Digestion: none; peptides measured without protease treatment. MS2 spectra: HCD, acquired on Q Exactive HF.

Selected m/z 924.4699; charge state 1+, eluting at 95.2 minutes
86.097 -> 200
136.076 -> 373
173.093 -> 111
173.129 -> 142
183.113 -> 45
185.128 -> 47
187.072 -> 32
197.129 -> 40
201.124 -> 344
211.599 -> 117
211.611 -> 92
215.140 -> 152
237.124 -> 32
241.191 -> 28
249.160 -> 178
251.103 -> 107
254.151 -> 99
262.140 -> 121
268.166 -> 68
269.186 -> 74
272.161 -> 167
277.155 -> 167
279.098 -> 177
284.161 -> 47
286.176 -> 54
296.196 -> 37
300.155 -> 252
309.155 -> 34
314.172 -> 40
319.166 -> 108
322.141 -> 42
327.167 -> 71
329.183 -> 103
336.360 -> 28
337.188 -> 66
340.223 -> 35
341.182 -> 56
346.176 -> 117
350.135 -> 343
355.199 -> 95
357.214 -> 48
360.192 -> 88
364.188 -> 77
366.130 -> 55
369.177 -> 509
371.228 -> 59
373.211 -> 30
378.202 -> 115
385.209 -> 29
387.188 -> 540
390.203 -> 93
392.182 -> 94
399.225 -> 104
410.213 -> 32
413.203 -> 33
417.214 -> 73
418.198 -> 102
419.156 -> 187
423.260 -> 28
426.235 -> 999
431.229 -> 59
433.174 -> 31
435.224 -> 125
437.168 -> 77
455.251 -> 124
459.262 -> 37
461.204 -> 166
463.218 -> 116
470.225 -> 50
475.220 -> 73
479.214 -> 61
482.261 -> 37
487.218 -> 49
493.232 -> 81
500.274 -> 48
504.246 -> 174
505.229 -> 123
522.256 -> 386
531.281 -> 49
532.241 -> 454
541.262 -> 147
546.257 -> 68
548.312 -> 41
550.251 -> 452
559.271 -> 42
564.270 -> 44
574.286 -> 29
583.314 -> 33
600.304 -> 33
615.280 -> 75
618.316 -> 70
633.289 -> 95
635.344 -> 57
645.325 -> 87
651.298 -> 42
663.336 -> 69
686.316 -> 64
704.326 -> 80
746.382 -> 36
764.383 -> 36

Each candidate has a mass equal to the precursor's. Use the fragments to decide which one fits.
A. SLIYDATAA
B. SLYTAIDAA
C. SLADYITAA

It's C: SLADYITAA. Matched fragment ions of the b and y series: 4 for A, 3 for B and 7 for C.

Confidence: 98%
Annotation:
387.188	b4
369.177	b4-18
532.241	b5-18
550.251	b5
522.256	a5
136.076	imm. Y
201.124	b2
350.135	int ADY
300.155	int LAD
86.097	imm. L/I
272.161	b3
173.129	a2
262.140	y3
463.218	int LADY
378.202	int YIT
392.182	int DYI
360.192	int YIT-18
645.325	b6-18
493.232	int DYIT
663.336	b6
268.166	int ITA-18
635.344	a6
286.176	int ITA
357.214	y4-18
764.383	b7